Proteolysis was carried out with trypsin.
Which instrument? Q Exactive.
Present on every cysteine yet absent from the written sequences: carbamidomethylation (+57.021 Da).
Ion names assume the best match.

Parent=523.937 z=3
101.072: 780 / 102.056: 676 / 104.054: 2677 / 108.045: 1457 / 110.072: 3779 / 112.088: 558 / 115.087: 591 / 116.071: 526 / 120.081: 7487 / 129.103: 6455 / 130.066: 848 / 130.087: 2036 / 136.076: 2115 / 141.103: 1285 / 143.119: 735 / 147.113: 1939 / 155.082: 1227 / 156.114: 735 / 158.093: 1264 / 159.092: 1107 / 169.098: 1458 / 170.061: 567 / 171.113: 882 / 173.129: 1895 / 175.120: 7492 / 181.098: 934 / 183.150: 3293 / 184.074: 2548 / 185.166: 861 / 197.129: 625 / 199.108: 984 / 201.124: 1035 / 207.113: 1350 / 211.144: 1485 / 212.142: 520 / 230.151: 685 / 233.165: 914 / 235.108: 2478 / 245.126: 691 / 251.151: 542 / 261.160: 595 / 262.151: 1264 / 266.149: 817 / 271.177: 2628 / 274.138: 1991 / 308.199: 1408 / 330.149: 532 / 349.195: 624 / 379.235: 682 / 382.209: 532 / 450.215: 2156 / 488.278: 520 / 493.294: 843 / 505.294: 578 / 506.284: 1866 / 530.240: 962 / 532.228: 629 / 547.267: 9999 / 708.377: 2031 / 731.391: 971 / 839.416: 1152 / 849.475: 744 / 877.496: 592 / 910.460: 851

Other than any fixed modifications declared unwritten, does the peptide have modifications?
The answer is no.

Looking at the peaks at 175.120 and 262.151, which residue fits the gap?
The observed gap, 87.031, agrees with the residue mass of serine (S), 87.032.

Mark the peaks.
175.120 -> y1, 262.151 -> y2, 450.215 -> y4, 547.267 -> y5, 274.138 -> y5++, 731.391 -> y7, 169.098 -> b2, 266.149 -> b3, 379.235 -> b4, 708.377 -> b7, 839.416 -> b8, 910.460 -> b9, 158.093 -> y1-NH3, 245.126 -> y2-NH3, 530.240 -> y5-NH3, 141.103 -> a2, 308.199 -> int. PPI, 330.149 -> int. PTM, 532.228 -> int. PTMMA, 104.054 -> immonium M, 112.088 -> immonium R-NH3

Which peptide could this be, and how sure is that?
  APPIPTMMALPGMSR (prob. 99%)

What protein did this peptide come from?
SH3 domain-containing protein (NCU07012, Q7S8D4), residues 510 to 524.

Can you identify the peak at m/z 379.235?
m/z 379.235 is due to b4, that is, the first 4 residues (APPI), charge 1+.